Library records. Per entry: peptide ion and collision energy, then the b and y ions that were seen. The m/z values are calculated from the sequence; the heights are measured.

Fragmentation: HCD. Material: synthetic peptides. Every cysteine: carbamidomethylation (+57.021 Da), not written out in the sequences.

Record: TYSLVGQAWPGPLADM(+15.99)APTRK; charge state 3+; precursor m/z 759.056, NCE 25
```
• 265.118, 17% <b2>
• 352.150, 12% <b3>
• 360.197, 1% <y6 2+>
• 465.234, 9% <b4>
• 558.298, 2% <y10 2+>
• 564.303, 8% <b5>
• 621.324, 1% <b6>
• 635.335, 44% <y12 2+>
• 719.387, 5% <y6>
• 728.374, 30% <y13 2+>
• 763.893, 16% <y14 2+>
• 820.420, 5% <b8>
• 827.922, 10% <y15 2+>
• 834.414, 2% <y7>
• 856.433, 100% <y16 2+>
• 905.967, 41% <y17 2+>
• 962.509, 9% <y18 2+>
• 1006.025, 33% <y19 2+>
• 1269.662, 19% <y12>
```

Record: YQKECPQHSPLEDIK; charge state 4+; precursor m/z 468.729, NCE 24
```
• 147.113, 17% <y1>
• 260.197, 100% <y2>
• 292.129, 16% <b2>
• 355.152, 8% <b5 2+>
• 357.705, 27% <y6 2+>
• 357.827, 8% <b8 3+>
• 375.224, 5% <y3>
• 386.838, 29% <b9 3+>
• 388.540, 2% <y10 3+>
• 401.221, 10% <y7 2+>
• 419.189, 5% <b10 3+>
• 441.884, 3% <y11 3+>
• 456.884, 6% <b11 3+>
• 467.708, 1% <b7 2+>
• 499.898, 7% <b12 3+>
• 504.266, 16% <y4>
• 527.596, 21% <y13 3+>
• 536.237, 17% <b8 2+>
• 538.240, 22% <b13 3+>
• 549.267, 1% <b4>
• 570.282, 14% <y14 3+>
• 579.753, 25% <b9 2+>
• 582.306, 24% <y10 2+>
• 617.350, 9% <y5>
• 628.280, 7% <b10 2+>
• 662.322, 4% <y11 2+>
• 684.822, 25% <b11 2+>
• 709.297, 4% <b5>
• 714.403, 37% <y6>
• 726.843, 4% <y12 2+>
• 749.343, 10% <b12 2+>
• 801.435, 5% <y7>
• 806.857, 8% <b13 2+>
• 934.409, 3% <b7>
• 938.494, 1% <y8>
```

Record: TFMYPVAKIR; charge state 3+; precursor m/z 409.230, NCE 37
```
• 175.119, 55% <y1>
• 244.171, 3% <y4 2+>
• 249.123, 12% <b2>
• 288.203, 11% <y2>
• 293.705, 5% <y5 2+>
• 342.232, 41% <y6 2+>
• 380.164, 2% <b3>
• 416.298, 11% <y3>
• 423.763, 4% <y7 2+>
• 487.335, 83% <y4>
• 586.404, 48% <y5>
• 683.456, 100% <y6>
• 846.520, 12% <y7>
```

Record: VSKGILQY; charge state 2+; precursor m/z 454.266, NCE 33
```
• 182.081, 100% <y1>
• 187.108, 9% <b2>
• 243.158, 2% <b5 2+>
• 299.700, 5% <b6 2+>
• 310.140, 9% <y2>
• 315.203, 5% <b3>
• 372.224, 14% <b4>
• 423.224, 3% <y3>
• 485.308, 39% <b5>
• 593.329, 2% <y5>
• 598.392, 31% <b6>
• 721.424, 10% <y6>
• 726.451, 6% <b7>
• 808.456, 20% <y7>
```

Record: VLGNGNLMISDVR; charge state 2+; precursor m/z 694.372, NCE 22
```
• 175.119, 11% <y1>
• 213.160, 52% <b2>
• 270.181, 14% <b3>
• 274.187, 49% <y2>
• 384.224, 16% <b4>
• 389.214, 9% <y3>
• 441.246, 4% <b5>
• 476.246, 55% <y4>
• 555.289, 10% <b6>
• 559.785, 6% <y10 2+>
• 588.296, 59% <y11 2+>
• 589.330, 46% <y5>
• 644.838, 62% <y12 2+>
• 668.373, 9% <b7>
• 720.371, 71% <y6>
• 799.413, 9% <b8>
• 833.455, 26% <y7>
• 912.497, 11% <b9>
• 947.498, 16% <y8>
• 1004.519, 32% <y9>
• 1114.556, 18% <b11>
• 1118.562, 19% <y10>
• 1175.584, 100% <y11>
```

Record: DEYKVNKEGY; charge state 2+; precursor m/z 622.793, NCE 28
```
• 182.081, 24% <y1>
• 239.103, 28% <y2>
• 245.077, 59% <b2>
• 368.145, 6% <y3>
• 408.140, 13% <b3>
• 419.227, 17% <y7 2+>
• 496.240, 19% <y4>
• 500.759, 100% <y8 2+>
• 503.746, 39% <b8 2+>
• 532.256, 32% <b9 2+>
• 536.235, 7% <b4>
• 565.280, 32% <y9 2+>
• 610.283, 45% <y5>
• 635.304, 25% <b5>
• 709.352, 75% <y6>
• 749.346, 14% <b6>
• 837.446, 49% <y7>
• 877.441, 10% <b7>
• 1000.510, 26% <y8>
• 1006.484, 14% <b8>
• 1063.505, 4% <b9>
```

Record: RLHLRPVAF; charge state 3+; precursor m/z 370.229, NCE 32
```
• 166.086, 100% <y1>
• 204.129, 7% <b3 2+>
• 237.123, 6% <y2>
• 260.671, 2% <b4 2+>
• 270.192, 13% <b2>
• 338.722, 33% <b5 2+>
• 387.248, 19% <b6 2+>
• 407.251, 17% <b3>
• 436.783, 65% <b7 2+>
• 472.301, 19% <b8 2+>
• 520.335, 5% <b4>
• 589.346, 5% <y5>
• 702.430, 11% <y6>
• 872.558, 4% <b7>
```

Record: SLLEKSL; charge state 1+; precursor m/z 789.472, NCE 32
```
• 201.123, 82% <b2>
• 314.207, 85% <b3>
• 347.229, 100% <y3>
• 443.250, 64% <b4>
• 476.271, 28% <y4>
• 571.345, 19% <b5>
• 589.356, 14% <y5>
• 658.377, 55% <b6>
```

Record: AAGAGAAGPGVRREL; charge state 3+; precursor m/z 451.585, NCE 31
```
• 143.081, 15% <b2>
• 200.103, 15% <b3>
• 271.140, 2% <b4>
• 328.162, 2% <b5>
• 413.748, 1% <y7 2+>
• 442.259, 6% <y8 2+>
• 477.778, 15% <y9 2+>
• 513.296, 10% <y10 2+>
• 541.807, 61% <y11 2+>
• 577.325, 16% <y12 2+>
• 605.836, 100% <y13 2+>
• 641.355, 13% <y14 2+>
```